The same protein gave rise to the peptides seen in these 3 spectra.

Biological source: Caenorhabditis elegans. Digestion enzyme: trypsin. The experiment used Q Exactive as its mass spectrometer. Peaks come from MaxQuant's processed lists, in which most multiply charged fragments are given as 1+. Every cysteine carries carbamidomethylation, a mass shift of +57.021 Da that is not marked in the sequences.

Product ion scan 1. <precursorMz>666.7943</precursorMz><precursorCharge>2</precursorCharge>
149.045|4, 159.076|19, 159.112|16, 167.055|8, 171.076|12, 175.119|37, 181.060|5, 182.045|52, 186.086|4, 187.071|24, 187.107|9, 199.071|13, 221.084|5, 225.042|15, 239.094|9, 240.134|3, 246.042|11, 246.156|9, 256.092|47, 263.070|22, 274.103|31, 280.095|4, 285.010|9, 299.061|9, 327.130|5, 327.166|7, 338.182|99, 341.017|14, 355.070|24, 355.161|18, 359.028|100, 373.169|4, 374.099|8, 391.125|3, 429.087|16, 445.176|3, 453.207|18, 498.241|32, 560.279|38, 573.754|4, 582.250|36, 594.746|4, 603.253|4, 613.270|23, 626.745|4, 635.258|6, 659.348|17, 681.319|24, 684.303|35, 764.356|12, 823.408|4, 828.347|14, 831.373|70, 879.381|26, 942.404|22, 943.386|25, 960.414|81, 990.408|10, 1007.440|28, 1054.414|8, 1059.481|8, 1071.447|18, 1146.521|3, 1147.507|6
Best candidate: N[Deamidated]ASVEFADAHDR (secure, 98%)
Peak assignments:
159.076,a2
175.119,y1
187.071,b2
256.092,b3-H2O
274.103,b3
355.161,b4-H2O
373.169,b4
498.241,y4
613.270,y5
684.303,y6
831.373,y7
942.404,y8-H2O
943.386,y8-NH3
960.414,y8
1059.481,y9
1146.521,y10

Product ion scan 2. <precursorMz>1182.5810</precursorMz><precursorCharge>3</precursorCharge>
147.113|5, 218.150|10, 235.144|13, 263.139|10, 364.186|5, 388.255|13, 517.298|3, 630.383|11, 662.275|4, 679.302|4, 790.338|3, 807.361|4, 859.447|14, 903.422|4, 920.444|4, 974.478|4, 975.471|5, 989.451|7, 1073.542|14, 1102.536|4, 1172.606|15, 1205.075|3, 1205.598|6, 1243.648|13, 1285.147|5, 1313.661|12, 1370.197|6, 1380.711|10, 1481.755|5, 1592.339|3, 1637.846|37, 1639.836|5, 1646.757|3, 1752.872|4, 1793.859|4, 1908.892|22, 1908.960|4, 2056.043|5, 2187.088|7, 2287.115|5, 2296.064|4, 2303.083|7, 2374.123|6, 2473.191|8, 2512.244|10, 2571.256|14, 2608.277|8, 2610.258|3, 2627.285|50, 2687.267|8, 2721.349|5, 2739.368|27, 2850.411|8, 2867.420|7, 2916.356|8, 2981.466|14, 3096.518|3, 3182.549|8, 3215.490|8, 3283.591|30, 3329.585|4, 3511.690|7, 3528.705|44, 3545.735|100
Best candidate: VYTSNNQLGGPEVMFRN[Deamidated]GVTHAVVDNDLEGIAK (probable, 95%)
Peak assignments:
147.113,y1
218.150,y2
235.144,a2
263.139,b2
364.186,b3
388.255,y4
517.298,y5
630.383,y6
662.275,b6-NH3
679.302,b6
790.338,b7-NH3
807.361,b7
859.447,y8
903.422,b8-NH3
920.444,b8
974.478,y9
1073.542,y10
1172.606,y11
1243.648,y12
1285.147,y24^2
1370.197,y26^2
1380.711,y13
1481.755,y14
1637.846,y16
1752.872,y17
1793.859,b16
1908.892,b17
1908.960,y18
2056.043,y19
2187.088,y20
2303.083,b21
2374.123,b22
2473.191,b23
2512.244,y23
2608.277,y25-H2O
2687.267,b25
2721.349,y26-H2O
2739.368,y26
2850.411,y27-NH3
2867.420,y27
2916.356,b27
2981.466,y28
3182.549,y30
3215.490,b30
3283.591,y31
3545.735,precursor

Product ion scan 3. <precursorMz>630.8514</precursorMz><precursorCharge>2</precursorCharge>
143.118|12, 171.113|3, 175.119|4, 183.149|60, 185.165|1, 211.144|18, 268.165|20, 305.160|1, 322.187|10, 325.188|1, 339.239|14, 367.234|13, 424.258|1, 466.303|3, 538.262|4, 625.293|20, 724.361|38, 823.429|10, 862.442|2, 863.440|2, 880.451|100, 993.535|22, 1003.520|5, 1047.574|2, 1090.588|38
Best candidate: GIPIGVVSSEFR (secure, 99%)
Peak assignments:
143.118,a2
171.113,b2
175.119,y1
183.149,internal IP-CO
211.144,internal IP
268.165,b3
305.160,y2-NH3
322.187,y2
367.234,internal PIGV
466.303,internal PIGVV
538.262,y4
625.293,y5
724.361,y6
823.429,y7
862.442,y8-H2O
880.451,y8
993.535,y9
1090.588,y10

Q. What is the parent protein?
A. Acetyl-CoA carboxylase (pod-2, H2L0M0).